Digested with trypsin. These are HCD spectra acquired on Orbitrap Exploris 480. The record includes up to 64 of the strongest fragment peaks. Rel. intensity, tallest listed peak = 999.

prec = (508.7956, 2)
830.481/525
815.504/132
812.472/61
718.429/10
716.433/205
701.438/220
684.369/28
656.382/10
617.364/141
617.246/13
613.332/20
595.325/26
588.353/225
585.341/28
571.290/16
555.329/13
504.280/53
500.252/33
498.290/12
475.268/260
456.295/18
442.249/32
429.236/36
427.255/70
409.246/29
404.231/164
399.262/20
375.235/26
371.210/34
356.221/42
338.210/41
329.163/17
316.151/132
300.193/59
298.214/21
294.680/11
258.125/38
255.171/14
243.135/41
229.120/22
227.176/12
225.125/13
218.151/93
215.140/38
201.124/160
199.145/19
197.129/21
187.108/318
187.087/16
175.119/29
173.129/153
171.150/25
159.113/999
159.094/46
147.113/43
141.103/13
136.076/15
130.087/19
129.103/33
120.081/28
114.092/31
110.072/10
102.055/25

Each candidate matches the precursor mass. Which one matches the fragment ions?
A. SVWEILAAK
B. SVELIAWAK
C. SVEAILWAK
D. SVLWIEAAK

B fits best.

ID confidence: 99%
Peaks accounted for: 147.113 y1; 218.151 y2; 404.231 y3; 475.268 y4; 588.353 y5; 294.680 y5(2+); 701.438 y6; 830.481 y7; 187.108 b2; 316.151 b3; 429.236 b4; 129.103 y1-H2O; 130.087 y1-NH3; 201.124 y2-NH3; 812.472 y7-H2O; 159.113 a2; 215.140 EL-CO internal; 225.125 EL-H2O internal; 227.176 LI internal; 229.120 VE internal; 243.135 EL internal; 258.125 AW internal; 298.214 LIA internal; 329.163 AWA internal; 338.210 ELI-H2O internal; 356.221 ELI internal; 371.210 IAW internal; 427.255 ELIA internal; 442.249 IAWA internal; 102.055 imm. E; 159.094 imm. W